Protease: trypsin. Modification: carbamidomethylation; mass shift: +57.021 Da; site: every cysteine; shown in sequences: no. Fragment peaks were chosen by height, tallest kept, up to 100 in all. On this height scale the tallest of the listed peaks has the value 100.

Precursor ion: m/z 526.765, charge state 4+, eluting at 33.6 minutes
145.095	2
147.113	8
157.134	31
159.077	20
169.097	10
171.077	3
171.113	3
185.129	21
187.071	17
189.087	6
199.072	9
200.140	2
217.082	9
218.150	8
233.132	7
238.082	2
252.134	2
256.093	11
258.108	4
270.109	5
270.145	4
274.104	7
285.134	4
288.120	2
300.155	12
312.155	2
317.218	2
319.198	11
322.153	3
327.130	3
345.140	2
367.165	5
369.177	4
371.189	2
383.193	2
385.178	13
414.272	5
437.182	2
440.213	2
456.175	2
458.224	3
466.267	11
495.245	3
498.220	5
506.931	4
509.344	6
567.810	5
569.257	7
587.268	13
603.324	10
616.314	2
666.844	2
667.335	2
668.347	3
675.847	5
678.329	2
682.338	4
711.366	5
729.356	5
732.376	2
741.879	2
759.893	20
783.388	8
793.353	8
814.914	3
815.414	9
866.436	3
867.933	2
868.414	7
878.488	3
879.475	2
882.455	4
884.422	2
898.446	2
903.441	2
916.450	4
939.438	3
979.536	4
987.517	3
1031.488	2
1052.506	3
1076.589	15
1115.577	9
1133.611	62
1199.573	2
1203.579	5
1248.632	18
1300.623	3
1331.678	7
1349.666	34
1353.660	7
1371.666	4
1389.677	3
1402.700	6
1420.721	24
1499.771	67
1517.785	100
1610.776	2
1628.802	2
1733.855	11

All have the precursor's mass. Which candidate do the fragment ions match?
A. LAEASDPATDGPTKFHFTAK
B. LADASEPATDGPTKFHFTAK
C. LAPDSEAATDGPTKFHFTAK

B, i.e. LADASEPATDGPTKFHFTAK. The number of matched b and y ions is 15 for A, 18 for B and 13 for C.

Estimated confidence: secure
Peaks accounted for:
  1517.785 y14
  1499.771 y14-H2O
  1133.611 y10
  157.134 a2
  1420.721 y13
  185.129 b2
  159.077 internal-AS
  1248.632 y11
  187.071 internal-AD
  1076.589 y9
  587.268 b6
  300.155 b3
  256.093 internal-DAS-H2O
  1733.855 y16
  466.267 y4
  319.198 y3
  169.097 internal-PA
  603.324 y5
  199.072 internal-SE-H2O
  217.082 internal-SE
  147.113 y1
  218.150 y2
  569.257 b6-H2O
  1331.678 y12-H2O
  274.104 internal-DAS
  189.087 internal-SE-CO
  1402.700 y13-H2O
  270.109 internal-DGP
  270.145 internal-PAT
  979.536 y8
  258.108 internal-ADA
  285.134 internal-FH
  878.488 y7
  814.914 y15-H2O++
  458.224 b5
  1628.802 y15-H2O
  440.213 b5-H2O
  616.314 y11-NH3++
  884.422 b17-H2O++
  371.189 b4
  200.140 y2-H2O
  732.376 y6-H2O
  345.140 internal-ADAS
  252.134 internal-PAT-H2O
  288.120 internal-ASE